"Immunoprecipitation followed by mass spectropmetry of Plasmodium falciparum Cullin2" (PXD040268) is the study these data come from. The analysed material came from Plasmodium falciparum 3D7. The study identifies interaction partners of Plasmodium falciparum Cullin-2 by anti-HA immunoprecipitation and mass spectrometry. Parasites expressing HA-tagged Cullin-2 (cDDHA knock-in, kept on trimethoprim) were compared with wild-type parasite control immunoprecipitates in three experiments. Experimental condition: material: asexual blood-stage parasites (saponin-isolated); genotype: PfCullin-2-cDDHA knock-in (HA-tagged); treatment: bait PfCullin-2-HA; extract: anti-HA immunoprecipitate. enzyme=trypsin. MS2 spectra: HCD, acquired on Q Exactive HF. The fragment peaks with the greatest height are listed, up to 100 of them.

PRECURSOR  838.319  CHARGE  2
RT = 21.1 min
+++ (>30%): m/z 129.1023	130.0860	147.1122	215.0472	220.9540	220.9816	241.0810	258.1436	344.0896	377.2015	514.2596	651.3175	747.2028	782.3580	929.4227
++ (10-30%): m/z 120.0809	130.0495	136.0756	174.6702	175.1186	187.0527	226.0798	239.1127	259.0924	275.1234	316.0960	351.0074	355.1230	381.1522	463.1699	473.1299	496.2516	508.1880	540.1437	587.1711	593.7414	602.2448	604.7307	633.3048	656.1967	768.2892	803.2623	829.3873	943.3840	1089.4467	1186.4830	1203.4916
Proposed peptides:
1) C[+39.9949]AEENC[+57.0215]FMHHTEK	75%
Precursor neutral mass: 1674.623 Da
Peak assignments: 147.1122 is y1, 377.2015 is y3, 514.2596 is y4, 651.3175 is y5, 782.3580 is y6, 929.4227 is y7, 1089.4467 is y8, 1203.4916 is y9, 602.2448 is y9^2, 215.0472 is b2, 344.0896 is b3, 473.1299 is b4, 587.1711 is b5, 747.2028 is b6, 129.1023 is y1-H2O, 130.0860 is y1-NH3, 258.1436 is y2-H2O, 496.2516 is y4-H2O, 633.3048 is y5-H2O, 1186.4830 is y9-NH3, 593.7414 is y9-NH3^2, 187.0527 is a2, 316.0960 is a3, 239.1127 is int HT, 241.0810 is int EE-H2O, 259.0924 is int EE, 275.1234 is int HH, 120.0809 is Imm-F